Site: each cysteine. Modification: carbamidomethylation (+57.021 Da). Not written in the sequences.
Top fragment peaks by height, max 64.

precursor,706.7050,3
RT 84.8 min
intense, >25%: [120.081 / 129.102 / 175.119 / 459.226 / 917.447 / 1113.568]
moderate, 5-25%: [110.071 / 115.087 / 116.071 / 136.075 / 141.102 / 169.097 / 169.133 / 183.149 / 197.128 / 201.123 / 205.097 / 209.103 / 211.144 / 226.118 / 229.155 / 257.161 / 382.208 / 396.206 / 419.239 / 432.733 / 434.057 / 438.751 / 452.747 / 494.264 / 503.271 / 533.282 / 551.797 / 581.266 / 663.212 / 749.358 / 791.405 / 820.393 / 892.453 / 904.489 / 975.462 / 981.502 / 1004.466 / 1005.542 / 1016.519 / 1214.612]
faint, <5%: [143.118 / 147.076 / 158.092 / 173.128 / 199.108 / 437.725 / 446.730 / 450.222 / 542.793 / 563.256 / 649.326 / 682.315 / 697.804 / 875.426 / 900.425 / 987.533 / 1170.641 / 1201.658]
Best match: HAKEDPLLTPVPASENPFR (0.99)
Mods: none | Elemental formula: C95H148N26O29 | Theoretical neutral mass: 2117.0906 Da | Precursor error: +1.2 ppm | Share of listed intensity explained: 72% | Bond coverage: 12 of 18 | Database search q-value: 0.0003 | From protein: Guanine nucleotide-binding protein G(I)/G(S)/G(O) subunit gamma-2 (GNG2, P63212) | Observed mass: 2117.093 Da | Specificity: one end was not made by the enzyme | Residues whose order the peaks leave open: H1-A2, K3-D5, P6-L7, S14-E15, P17-F18
Peak labels: 175.119 is y1, 419.239 is y3, 533.282 is y4, 749.358 is y6, 820.393 is y7, 917.447 is y8, 459.226 is y8 2+, 1016.519 is y9, 1113.568 is y10, 1214.612 is y11, 209.103 is b2, 581.266 is b5, 791.405 is b7, 396.206 is b7 2+, 904.489 is b8, 452.747 is b8 2+, 1005.542 is b9, 503.271 is b9 2+, 551.797 is b10 2+, 1201.658 is b11, 158.092 is y1-NH3, 900.425 is y8-NH3, 450.222 is y8-H2O 2+, 563.256 is b5-H2O, 987.533 is b9-H2O, 494.264 is b9-H2O 2+, 542.793 is b10-H2O 2+, 141.102 is int(PA-CO), 169.097 is int(PA), 169.133 is int(PV-CO), 183.149 is int(PL-CO), 197.128 is int(PV), 199.108 is int(TP), 211.144 is int(PL), 110.071 is Imm-H, 120.081 is Imm-F

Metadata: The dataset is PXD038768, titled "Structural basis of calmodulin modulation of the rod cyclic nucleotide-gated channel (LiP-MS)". The sample was sourced from Bos taurus. enzyme=trypsin. Peptides were fragmented with HCD and the spectra were recorded on Orbitrap Exploris 480.